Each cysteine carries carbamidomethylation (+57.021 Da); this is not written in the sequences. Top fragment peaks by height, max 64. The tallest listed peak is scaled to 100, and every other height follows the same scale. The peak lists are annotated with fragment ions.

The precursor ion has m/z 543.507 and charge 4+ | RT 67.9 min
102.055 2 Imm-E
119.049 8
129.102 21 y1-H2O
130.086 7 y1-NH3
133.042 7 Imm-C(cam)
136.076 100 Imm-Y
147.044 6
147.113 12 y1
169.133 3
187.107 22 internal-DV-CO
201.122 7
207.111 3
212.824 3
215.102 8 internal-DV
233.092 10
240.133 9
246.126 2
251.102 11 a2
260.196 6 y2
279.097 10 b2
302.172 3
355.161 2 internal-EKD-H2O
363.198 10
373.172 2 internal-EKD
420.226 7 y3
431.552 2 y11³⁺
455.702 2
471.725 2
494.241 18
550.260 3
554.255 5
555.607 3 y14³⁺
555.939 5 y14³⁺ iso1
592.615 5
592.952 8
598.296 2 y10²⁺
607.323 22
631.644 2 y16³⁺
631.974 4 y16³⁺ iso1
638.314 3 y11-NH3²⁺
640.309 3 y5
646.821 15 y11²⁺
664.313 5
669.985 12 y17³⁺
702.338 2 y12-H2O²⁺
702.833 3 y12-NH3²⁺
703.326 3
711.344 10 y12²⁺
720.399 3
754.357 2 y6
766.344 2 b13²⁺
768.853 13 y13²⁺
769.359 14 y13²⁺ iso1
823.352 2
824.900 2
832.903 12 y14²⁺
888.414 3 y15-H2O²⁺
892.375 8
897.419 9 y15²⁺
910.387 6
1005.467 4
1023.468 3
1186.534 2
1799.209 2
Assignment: YDVEKDEPVRDANGYCIK, 0.99
PTMs: only the fixed ones
Formula: C93H143N25O33S
Monoisotopic mass: 2170.0001 Da
Bond coverage: 13 of 17
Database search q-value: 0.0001
Source protein: Long-chain fatty acid transport protein 2 (Slc27a2, O35488)
Residues: 399-416
Protein's organism: Mus musculus
Residues the ladder does not order: V9-A12, G14-Y15

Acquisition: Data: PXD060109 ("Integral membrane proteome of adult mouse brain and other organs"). Source species: Mus musculus. Recorded for this sample: genotype: wild type; material: kidney; extract: integral membrane fraction (carbonate-extracted); time: adult. Protease: trypsin.